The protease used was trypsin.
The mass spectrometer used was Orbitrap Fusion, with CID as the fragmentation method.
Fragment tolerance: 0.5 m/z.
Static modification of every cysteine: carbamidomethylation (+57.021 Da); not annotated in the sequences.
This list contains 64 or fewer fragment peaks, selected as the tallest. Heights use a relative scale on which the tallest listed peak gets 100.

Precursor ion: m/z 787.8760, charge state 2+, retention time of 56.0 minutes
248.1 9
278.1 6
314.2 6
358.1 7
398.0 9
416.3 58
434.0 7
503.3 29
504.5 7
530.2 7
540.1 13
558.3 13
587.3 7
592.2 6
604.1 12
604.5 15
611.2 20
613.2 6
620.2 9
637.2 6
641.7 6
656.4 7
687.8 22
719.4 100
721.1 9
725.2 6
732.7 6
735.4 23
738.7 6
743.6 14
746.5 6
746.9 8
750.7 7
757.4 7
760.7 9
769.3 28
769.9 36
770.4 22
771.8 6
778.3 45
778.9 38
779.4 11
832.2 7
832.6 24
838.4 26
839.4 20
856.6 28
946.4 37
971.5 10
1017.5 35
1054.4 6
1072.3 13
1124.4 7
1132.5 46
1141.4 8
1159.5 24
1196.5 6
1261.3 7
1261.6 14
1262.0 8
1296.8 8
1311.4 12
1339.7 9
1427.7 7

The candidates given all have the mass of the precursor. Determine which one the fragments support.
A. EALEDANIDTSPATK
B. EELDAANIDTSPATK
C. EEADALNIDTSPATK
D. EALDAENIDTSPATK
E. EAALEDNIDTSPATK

EALEDANIDTSPATK, candidate A. b and y ions matched to peaks: 18 for A, 14 for B, 13 for C, 15 for D and 13 for E.

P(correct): 0.99
Fragment assignments: 248.1 (y2), 314.2 (b3), 416.3 (y4), 503.3 (y5), 530.2 (a5), 558.3 (b5), 587.3 (y6-NH3), 604.5 (y6), 611.2 (b6-H2O), 687.8 (y13++), 719.4 (y7), 725.2 (b7-H2O), 778.9 (parent-H2O++), 832.6 (y8), 838.4 (b8-H2O), 856.6 (b8), 946.4 (y9), 971.5 (b9), 1017.5 (y10), 1054.4 (b10-H2O), 1132.5 (y11), 1141.4 (b11-H2O), 1159.5 (b11), 1261.6 (y12), 1427.7 (y14-H2O)